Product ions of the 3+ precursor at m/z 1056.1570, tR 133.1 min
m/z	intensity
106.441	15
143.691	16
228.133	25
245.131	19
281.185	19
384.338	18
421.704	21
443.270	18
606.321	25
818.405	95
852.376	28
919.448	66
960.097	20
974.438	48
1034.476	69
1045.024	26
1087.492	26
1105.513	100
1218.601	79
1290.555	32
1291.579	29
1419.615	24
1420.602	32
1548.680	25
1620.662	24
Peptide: no reliable match

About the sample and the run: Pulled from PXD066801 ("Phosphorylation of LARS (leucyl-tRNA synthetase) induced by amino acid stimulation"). This one is from Homo sapiens. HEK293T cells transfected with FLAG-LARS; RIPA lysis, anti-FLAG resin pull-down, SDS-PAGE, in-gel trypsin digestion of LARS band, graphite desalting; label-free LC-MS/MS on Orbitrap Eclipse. Proteolysis was carried out with trypsin. MS instrument: Orbitrap Eclipse.